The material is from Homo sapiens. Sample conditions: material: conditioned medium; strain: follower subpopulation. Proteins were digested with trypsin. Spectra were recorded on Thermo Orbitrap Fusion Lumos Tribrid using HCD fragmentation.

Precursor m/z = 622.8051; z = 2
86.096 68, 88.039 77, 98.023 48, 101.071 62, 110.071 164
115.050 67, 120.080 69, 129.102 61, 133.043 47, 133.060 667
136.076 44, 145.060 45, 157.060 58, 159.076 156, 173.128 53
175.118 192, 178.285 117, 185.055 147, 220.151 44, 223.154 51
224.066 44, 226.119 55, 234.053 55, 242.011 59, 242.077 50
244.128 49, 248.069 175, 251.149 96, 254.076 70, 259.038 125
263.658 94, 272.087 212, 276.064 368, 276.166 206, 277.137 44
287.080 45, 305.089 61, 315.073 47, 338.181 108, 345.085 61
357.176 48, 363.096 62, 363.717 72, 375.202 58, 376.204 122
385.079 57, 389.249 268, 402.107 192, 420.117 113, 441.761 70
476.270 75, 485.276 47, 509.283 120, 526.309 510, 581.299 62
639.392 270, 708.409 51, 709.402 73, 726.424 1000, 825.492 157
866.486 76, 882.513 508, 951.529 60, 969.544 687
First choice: DC[+57.0215]SGVSLHLTR
Certainty: secure
PTMs: carbamidomethylation on C2
Precursor mass error: -1.8 ppm
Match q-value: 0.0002
Protein: Peptidyl-glycine alpha-amidating monooxygenase (PAM, P19021)
Location: 180-190
Measured neutral mass: 1243.596 Da
Order not shown by the fragments: D1-C2
Fragment assignments: 86.10 -> immonium L/I | 88.04 -> a_1 | 110.07 -> immonium H | 133.04 -> immonium C(cam) | 145.06 -> int SG | 175.12 -> y_1 | 223.15 -> int LH-CO | 226.12 -> int SGV-H2O | 244.13 -> int SGV | 248.07 -> a_2 | 251.15 -> int LH | 276.06 -> b_2 | 276.17 -> y_2 | 287.08 -> int C[+57.0215]SG-H2O | 305.09 -> int C[+57.0215]SG | 338.18 -> int SLH | 345.09 -> b_3-H2O | 363.10 -> b_3 | 363.72 -> y_6++ | 389.25 -> y_3 | 402.11 -> b_4-H2O | 420.12 -> b_4 | 441.76 -> y_8++ | 476.27 -> y_9-H2O++ | 485.28 -> y_9++ | 509.28 -> y_4-NH3 | 526.31 -> y_4 | 639.39 -> y_5 | 708.41 -> y_6-H2O | 709.40 -> y_6-NH3 | 726.42 -> y_6 | 825.49 -> y_7 | 882.51 -> y_8 | 951.53 -> y_9-H2O | 969.54 -> y_9